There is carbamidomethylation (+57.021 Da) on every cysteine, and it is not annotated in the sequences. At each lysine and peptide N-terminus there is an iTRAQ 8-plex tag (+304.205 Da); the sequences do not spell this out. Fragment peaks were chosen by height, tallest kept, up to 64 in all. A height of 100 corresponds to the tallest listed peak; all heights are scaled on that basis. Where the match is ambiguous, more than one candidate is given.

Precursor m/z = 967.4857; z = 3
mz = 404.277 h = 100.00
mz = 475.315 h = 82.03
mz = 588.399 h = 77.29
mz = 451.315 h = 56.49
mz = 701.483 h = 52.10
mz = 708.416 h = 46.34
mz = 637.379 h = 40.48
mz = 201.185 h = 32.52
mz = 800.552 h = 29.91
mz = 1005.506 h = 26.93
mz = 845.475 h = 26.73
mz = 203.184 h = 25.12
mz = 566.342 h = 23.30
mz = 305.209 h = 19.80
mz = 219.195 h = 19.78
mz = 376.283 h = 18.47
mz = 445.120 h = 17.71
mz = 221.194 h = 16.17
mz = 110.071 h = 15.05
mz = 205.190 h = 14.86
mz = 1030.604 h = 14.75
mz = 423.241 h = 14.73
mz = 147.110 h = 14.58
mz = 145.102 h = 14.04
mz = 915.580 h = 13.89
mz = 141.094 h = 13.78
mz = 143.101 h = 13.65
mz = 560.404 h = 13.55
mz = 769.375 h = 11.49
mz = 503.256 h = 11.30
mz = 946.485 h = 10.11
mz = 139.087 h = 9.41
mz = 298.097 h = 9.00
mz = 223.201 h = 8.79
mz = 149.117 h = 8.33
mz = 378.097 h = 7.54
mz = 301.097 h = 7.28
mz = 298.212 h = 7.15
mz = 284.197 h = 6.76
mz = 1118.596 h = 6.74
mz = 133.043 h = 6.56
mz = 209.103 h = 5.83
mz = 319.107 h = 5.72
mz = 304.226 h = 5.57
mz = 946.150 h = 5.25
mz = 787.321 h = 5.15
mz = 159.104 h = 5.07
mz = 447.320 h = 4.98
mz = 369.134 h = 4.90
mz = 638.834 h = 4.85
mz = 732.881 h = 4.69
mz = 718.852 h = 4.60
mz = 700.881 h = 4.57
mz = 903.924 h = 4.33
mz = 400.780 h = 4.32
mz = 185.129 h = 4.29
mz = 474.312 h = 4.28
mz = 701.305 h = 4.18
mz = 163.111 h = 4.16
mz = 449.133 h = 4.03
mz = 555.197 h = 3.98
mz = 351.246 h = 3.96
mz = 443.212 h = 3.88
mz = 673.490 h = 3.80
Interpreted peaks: y1 at 451.32; y2 at 566.34; y3 at 637.38; y4 at 708.42; y5 at 845.48; y5 2+ at 423.24; y6 at 1005.51; y6 2+ at 503.26; y7 at 1118.60; y9 2+ at 638.83; y10 2+ at 718.85; y11 2+ at 769.38; b1 at 404.28; b2 at 475.32; b3 at 588.40; b4 at 701.48; b5 at 800.55; b6 at 915.58; b7 at 1030.60; a1 at 376.28; a2 at 447.32; a3 at 560.40; a4 at 673.49; parent-CH4SO 3+ at 946.15; internal-AI at 185.13; internal-HA at 209.10; internal-CH at 298.10; internal-AIL at 298.21; internal-TCG-H2O at 301.10; internal-TCG at 319.11; internal-CHA at 369.13; internal-DDM(ox) at 378.10; internal-LVDD at 443.21; internal-DDM(ox)A at 449.13; imm(H) at 110.07; imm(C(cam)) at 133.04; tag ion at 305.21; parent-CH4SO 3+ 13C at 946.49
Leading candidate: VAILVDDM(ox)ADTCGTICHAADK
Assignment confidence: almost certain, 99%
Other candidates: none in contention
Modifications: oxidation on M8
Formula: C107[13C]14H202N32[15N]2O41S3
Share of listed intensity explained: 75%
Neutral mass: 2899.435 Da
Stretches of unproven order: M8-D10, G13-T14

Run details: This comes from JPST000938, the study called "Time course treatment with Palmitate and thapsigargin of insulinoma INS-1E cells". The sample originates from Rattus rattus. Cleaved with trypsin. Spectra were recorded on LTQ Orbitrap Velos using HCD fragmentation.